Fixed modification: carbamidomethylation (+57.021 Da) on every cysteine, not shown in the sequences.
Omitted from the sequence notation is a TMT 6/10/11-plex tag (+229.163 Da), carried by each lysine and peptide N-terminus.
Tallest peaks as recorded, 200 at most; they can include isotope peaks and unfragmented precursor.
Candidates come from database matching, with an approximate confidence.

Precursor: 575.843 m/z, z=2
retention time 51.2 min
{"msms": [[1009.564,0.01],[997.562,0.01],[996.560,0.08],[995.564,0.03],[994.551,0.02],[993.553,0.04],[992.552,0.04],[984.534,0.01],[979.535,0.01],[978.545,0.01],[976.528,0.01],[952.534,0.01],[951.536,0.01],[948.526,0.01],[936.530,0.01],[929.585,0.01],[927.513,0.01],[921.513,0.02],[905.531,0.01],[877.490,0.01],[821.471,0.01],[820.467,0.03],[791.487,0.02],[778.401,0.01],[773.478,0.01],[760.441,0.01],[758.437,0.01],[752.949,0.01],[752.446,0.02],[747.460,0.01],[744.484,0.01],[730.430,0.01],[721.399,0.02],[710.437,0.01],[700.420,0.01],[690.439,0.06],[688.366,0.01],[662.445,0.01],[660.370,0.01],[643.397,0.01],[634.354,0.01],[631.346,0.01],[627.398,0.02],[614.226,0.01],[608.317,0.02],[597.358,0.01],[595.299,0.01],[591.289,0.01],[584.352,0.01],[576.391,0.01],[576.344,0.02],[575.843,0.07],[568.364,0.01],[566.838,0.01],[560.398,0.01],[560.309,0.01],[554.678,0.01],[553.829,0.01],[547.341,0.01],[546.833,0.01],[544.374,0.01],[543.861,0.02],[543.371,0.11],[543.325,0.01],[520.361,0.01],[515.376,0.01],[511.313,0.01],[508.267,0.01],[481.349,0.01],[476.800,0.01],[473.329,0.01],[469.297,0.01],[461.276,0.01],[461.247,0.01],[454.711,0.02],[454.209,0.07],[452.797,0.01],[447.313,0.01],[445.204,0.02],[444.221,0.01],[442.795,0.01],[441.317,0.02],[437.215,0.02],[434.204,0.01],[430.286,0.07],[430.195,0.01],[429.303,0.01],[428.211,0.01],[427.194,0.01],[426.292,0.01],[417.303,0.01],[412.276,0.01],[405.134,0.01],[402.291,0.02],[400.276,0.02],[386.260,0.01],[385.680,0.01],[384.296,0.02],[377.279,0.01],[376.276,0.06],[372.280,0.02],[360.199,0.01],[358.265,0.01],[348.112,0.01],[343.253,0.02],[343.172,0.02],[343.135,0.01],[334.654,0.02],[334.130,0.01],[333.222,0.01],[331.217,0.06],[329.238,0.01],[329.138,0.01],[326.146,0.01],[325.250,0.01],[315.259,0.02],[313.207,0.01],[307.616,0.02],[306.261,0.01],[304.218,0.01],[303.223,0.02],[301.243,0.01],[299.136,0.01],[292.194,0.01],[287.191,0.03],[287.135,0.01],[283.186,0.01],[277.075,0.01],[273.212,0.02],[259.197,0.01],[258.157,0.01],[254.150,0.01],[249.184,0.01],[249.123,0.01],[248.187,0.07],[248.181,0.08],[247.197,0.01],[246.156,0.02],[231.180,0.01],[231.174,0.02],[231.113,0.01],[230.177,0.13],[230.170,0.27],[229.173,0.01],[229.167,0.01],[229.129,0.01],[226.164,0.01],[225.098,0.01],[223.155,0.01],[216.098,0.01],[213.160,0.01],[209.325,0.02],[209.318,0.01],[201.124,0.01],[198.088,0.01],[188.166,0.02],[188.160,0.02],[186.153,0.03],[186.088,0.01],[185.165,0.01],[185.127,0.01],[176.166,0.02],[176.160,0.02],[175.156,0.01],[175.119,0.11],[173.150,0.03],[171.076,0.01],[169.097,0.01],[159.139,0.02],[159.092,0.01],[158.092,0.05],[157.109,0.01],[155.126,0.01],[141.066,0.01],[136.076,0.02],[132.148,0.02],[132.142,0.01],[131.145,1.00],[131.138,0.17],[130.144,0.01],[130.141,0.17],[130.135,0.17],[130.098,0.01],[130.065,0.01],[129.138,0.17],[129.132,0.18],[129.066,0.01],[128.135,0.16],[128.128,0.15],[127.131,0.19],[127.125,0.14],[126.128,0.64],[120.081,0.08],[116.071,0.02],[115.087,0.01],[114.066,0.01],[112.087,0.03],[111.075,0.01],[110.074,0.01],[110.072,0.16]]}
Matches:
1. TVLFTNAR, probability 99%
Modifications: only the fixed ones; Calculated monoisotopic mass: 1149.6709 Da; Bond coverage: 7 of 7; Protein match: Exosome RNA helicase MTR4 (MTREX, P42285); Residues the ladder does not order: none
Peak assignments: 131.145 [reporter ion], 126.128 [reporter ion], 230.170 [cleaved tag], 127.131 [reporter ion], 129.132 [reporter ion], 130.135 [reporter ion], 130.141 [reporter ion], 131.138 [reporter ion], 129.138 [reporter ion], 128.135 [reporter ion], 128.128 [reporter ion], 127.125 [reporter ion], 543.371 [b(3)], 175.119 [y(1)], 120.081 [F immonium], 575.843 [parent(2+)], 430.286 [b(2)], 690.439 [b(4)], 331.217 [b(1)], 158.092 [y(1)-NH3], 820.467 [y(7)], 112.087 [R-NH3 immonium], 303.223 [a(1)], 721.399 [y(6)], 791.487 [b(5)], 132.148 [reporter ion isotope], 343.172 [y(3)-NH3], 608.317 [y(5)], 246.156 [y(2)], 231.174 [cleaved tag isotope], 402.291 [a(2)], 576.344 [parent(2+) isotope], 229.129 [y(2)-NH3], 461.247 [y(4)], 544.374 [b(3) isotope], 515.376 [a(3)], 662.445 [a(4)], 591.289 [y(5)-NH3], 905.531 [b(6)], 132.142 [reporter ion isotope], 412.276 [b(2)-H2O], 566.838 [parent-H2O(2+)], 444.221 [y(4)-NH3], 287.135 [internal-TNA], 434.204 [internal-FTNA], 773.478 [b(5)-H2O], 360.199 [y(3)], 130.144 [reporter ion], 821.471 [y(7) isotope], 157.109 [y(1)-H2O], 461.276 [internal-VLFT]

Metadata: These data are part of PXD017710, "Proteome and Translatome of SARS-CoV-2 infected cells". Sample source (organism): Homo sapiens. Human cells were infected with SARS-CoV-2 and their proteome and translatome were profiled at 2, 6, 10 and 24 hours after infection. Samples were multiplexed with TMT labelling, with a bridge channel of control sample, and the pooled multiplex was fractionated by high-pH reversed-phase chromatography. Sample details: run type: fraction series; material: cells; fraction: 8. Proteins were cut into peptides with trypsin. Which instrument and fragmentation? Q Exactive HF and HCD.